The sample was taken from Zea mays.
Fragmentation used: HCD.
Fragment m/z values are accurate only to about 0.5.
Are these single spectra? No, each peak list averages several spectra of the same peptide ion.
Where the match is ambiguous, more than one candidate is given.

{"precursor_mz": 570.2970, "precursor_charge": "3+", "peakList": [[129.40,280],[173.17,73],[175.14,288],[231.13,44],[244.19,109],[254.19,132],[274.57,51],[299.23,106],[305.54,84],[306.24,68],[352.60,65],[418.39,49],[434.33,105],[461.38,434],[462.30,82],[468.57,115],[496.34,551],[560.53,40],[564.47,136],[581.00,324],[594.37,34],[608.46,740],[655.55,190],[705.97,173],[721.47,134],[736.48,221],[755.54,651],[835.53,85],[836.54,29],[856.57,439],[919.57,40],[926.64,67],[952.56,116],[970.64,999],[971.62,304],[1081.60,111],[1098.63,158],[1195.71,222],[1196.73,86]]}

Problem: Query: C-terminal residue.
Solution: Arginine [R].

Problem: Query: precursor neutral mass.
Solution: 1707.869 Da, where the mass equals 3 times (m/z − 1.00728).

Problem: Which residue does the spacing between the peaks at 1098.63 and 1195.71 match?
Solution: Spacing 97.08 -> proline (P), residue mass 97.05.

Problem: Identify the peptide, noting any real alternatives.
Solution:
#1 QAVTNPQNTFFGTKR (99%)

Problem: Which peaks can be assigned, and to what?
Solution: 970.64 -> y8, 608.46 -> y5, 755.54 -> y6, 496.34 -> b5-18, 856.57 -> y7, 461.38 -> y4, 971.62 -> y8 isotope, 175.14 -> y1, 1195.71 -> y10, 655.55 -> y11^2, 705.97 -> y12^2, 1098.63 -> y9, 564.47 -> p-18^3, 721.47 -> b7-18, 952.56 -> y8-18, 1081.60 -> y9-17, 299.23 -> b3, 1196.73 -> y10 isotope, 835.53 -> b8-18, 462.30 -> y4 isotope, 306.24 -> b6^2, 418.39 -> b8-18^2, 231.13 -> y4^2, 594.37 -> b6-17, 836.54 -> b8-18 isotope